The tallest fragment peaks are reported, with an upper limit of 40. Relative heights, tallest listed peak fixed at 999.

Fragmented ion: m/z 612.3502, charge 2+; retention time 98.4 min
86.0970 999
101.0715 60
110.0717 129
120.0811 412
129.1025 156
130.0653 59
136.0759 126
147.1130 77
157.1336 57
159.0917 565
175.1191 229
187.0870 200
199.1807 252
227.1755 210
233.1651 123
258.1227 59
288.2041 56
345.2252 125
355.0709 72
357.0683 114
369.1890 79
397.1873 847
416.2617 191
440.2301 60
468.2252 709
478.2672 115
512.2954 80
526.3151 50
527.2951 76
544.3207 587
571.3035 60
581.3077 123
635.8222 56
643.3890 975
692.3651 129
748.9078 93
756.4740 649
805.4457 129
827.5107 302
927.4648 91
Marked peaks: 175.1191 -> y(1) +R | 288.2041 -> y(2) +I | 345.2252 -> y(3) +G | 416.2617 -> y(4) +A | 544.3207 -> y(5) +Q | 643.3890 -> y(6) +V | 756.4740 -> y(7) +L | 827.5107 -> y(8) +A | 397.1873 -> b(3) +[-18.0106]-EVW | 468.2252 -> b(4) +A | 581.3077 -> b(5) +L | 527.2951 -> y(5)-NH3 | 369.1890 -> a(3) | 440.2301 -> a(4) | 258.1227 -> int(WA) | 86.0970 -> Imm-L/I | 101.0715 -> Imm-Q | 159.0917 -> Imm-W
Likeliest peptide: [-18.0106]-EVWALVQAGIR
Conf.: leaning, 75%

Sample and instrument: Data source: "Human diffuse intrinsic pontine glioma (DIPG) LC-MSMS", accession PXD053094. Organism of origin: Homo sapiens. The study examines how H3.3K27M oncohistones drive CREB5/ID1 expression to sustain stem-like states in diffuse intrinsic pontine glioma cells, and how CREB5 cooperates with BRG1. Flag-tag immunoprecipitation coupled with mass spectrometry was used to identify interaction partners of a Flag-tagged bait, compared with an empty-vector control. Whole-cell lysates of DIPG cells immunoprecipitated with anti-Flag affinity gel, eluates run on SDS-PAGE, Coomassie-stained bands excised, in-gel digested and analysed by LC-MS/MS on a Q Exactive HF; database search against human UniProt at 1% FDR. The sample: material: anti-Flag immunoprecipitate from whole-cell lysate; extract: Flag affinity pull-down, SDS-PAGE gel bands. Digestion was done with trypsin. Instrument: Q Exactive HF, HCD.